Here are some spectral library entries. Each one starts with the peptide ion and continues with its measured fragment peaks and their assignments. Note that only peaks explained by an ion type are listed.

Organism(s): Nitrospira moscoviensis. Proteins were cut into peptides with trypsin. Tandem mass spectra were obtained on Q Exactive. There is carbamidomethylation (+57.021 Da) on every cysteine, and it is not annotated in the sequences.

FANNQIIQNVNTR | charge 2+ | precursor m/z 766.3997
[844.4584 100] <y7>
[120.0805 50] <imm(F)>
[731.3704 43] <y6>
[957.5302 35] <y8>
[191.1170 28] <a2>
[175.1191 17] <y1>
[219.1124 15] <b2>
[603.3197 13] <y5>
Estimated confidence: confident, 99%

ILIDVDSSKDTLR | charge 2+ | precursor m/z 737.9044
[199.1793 100] <a2>
[227.1739 93] <b2>
[1135.5529 56] <y10>
[921.4567 48] <y8>
[806.4312 46] <y7>
[1248.6349 33] <y11>
[1020.5249 31] <y9>
[389.2484 27] <y3>
[624.8217 23] <y11^2>
[175.1179 22] <y1>
[568.2795 20] <y10^2>
[342.2001 16] <LID internal>
[229.1167 15] <ID internal>
[510.7654 12] <y9^2>
[719.3993 12] <y6>
[504.2753 10] <y4>
[681.3611 8] <y12^2>
[328.1859 8] <IDV internal>
[455.2845 8] <b4>
[461.2323 8] <y8^2>
[187.1071 7] <DV-CO internal>
[632.3714 6] <y5>
[441.2691 6] <LIDV internal>
[215.1011 6] <DV internal>
[904.4276 5] <y8-NH3>
[201.1223 5] <ID-CO internal>
[1118.5167 4] <y10-NH3>
[403.7198 4] <y7^2>
[330.1277 4] <DVD internal>
[443.2095 4] <IDVD internal>
[340.2575 3] <b3>
[1117.5417 3] <y10-H2O>
[788.4142 3] <y7-H2O>
[288.2014 2] <y2>
[559.2726 2] <y10-H2O^2>
[487.2461 2] <y4-NH3>
[501.7624 2] <y9-H2O^2>
[452.2260 2] <y8-H2O^2>
[789.4013 2] <y7-NH3>
[702.3746 2] <y6-NH3>
Estimated confidence: confident, 99%

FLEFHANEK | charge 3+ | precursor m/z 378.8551
[120.0803 100] <imm(F)>
[129.1015 51] <y1-H2O>
[86.0965 46] <imm(L/I)>
[84.0809 21] <imm(K-NH3)>
[110.0710 13] <imm(H)>
[147.1117 10] <y1>
[130.0856 10] <y1-NH3>
[461.2333 8] <y4>
[102.0546 7] <imm(E)>
[233.1633 7] <a2>
[299.6501 6] <y5^2>
[84.0442 6] <imm(E-H2O)>
[598.2898 4] <y5>
[249.1219 4] <y6^3>
[428.6984 3] <y7-H2O^2>
[414.1741 3] <EFH internal>
[745.3557 3] <b6>
[390.1927 2] <y3>
[101.1076 2] <imm(K)>
[373.1790 2] <y6^2>
Estimated confidence: confident, 99%